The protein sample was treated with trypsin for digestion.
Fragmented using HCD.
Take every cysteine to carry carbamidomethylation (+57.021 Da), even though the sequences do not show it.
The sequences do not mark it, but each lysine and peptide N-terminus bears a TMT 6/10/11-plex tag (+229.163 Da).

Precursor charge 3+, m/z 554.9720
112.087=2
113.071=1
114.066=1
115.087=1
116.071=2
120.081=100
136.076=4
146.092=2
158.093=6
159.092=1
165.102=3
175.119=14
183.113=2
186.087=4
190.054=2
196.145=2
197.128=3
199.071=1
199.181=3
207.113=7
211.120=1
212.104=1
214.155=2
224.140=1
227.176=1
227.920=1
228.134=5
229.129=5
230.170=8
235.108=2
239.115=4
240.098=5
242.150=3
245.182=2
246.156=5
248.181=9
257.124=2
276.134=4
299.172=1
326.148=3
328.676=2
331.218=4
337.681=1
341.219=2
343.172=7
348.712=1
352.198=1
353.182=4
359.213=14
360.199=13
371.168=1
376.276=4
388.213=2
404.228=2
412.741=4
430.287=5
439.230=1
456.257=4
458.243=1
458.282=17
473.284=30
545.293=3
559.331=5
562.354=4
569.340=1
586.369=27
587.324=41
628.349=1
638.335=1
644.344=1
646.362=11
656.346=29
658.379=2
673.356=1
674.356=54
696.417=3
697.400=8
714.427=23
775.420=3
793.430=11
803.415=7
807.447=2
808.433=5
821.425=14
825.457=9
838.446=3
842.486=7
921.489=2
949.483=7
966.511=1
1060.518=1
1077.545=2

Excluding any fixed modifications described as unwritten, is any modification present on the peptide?
No, none.

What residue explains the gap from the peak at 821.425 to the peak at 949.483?
The match is glutamine (Q): gap 128.058, residue mass 128.059.

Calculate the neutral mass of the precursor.
1661.894 Da, where the mass equals 3 times (m/z − 1.00728).

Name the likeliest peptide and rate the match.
{"EVESFQQLLNAR": "99%"}

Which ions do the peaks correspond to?
imm(R-NH3) = 112.09 | imm(F) = 120.08 | y1-NH3 = 158.09 | y1 = 175.12 | int NA = 186.09 | int LL-CO = 199.18 | int SF-CO = 207.11 | int QL-CO = 214.16 | int LL = 227.18 | int LN = 228.13 | y2-NH3 = 229.13 | tag ion = 230.17 | int SF = 235.11 | int QL = 242.15 | y2 = 246.16 | int QQ = 257.12 | int FQ = 276.13 | int LNA = 299.17 | a1 = 331.22 | int LLN = 341.22 | y3-NH3 = 343.17 | b1 = 359.21 | y3 = 360.20 | a2 = 430.29 | y4-NH3 = 456.26 | b2 = 458.28 | y4 = 473.28 | a3 = 559.33 | y5-NH3 = 569.34 | y5 = 586.37 | b3 = 587.32 | y11-NH3 2+ = 644.34 | a4 = 646.36 | b4-H2O = 656.35 | b4 = 674.36 | y6-NH3 = 697.40 | y6 = 714.43 | a5 = 793.43 | b5-H2O = 803.42 | b5 = 821.43 | y7-NH3 = 825.46 | y7 = 842.49 | a6 = 921.49 | b6 = 949.48 | b7-NH3 = 1060.52 | b7 = 1077.55

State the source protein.
Vacuolar protein sorting-associated protein 52 homolog (VPS52, Q8N1B4), residues 585 to 596.

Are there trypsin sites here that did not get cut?
Zero.

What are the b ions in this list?
b1, b2, b3, b4, b5, b6 and b7.